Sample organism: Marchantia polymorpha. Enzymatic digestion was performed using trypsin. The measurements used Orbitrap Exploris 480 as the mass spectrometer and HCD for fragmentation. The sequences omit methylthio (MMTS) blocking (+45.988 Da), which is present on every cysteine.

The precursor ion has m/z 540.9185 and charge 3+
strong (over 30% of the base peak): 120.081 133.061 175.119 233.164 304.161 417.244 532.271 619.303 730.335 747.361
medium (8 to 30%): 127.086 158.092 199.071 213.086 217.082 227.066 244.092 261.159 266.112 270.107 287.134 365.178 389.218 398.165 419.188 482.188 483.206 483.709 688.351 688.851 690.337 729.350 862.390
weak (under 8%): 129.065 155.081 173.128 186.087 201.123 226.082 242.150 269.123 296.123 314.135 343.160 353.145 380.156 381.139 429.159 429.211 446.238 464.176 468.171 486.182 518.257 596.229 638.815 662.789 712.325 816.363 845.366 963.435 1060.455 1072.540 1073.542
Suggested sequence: FLQGPDTDQSDIER
P(correct): 0.99
Competing matches: none
PTMs: none
Matched intensity: 74%
Backbone bonds with an ion: 11 of 13
Source protein: non-specific serine/threonine protein kinase (AXG93_2587s1380, A0A176WSA1)
Location: 330-343
Taxon: Marchantia polymorpha
Neutral mass: 1619.734 Da
Stretches of unproven order: F1-L2, P5-D6
Explained peaks: imm(F) 120.081; int. GP-CO 127.086; int. GP 155.081; y1-NH3 158.092; y1 175.119; int. QG 186.087; int. DT-H2O 199.071; int. PD 213.086; int. DT 217.082; a2 233.164; int. LQ 242.150; int. DQ 244.092; b2 261.159; int. GPD 270.107; y2-NH3 287.134; int. PDT-H2O 296.123; y2 304.161; int. PDT 314.135; y6-H2O^2 365.178; b3 389.218; int. QGPD 398.165; y3 417.244; int. PDTD 429.159; b4-NH3 429.211; b4 446.238; y4 532.271; y5 619.303; y6-H2O 729.350; y6-NH3 730.335; y6 747.361; y7-NH3 845.366; y7 862.390; y8 963.435; y9-H2O 1060.455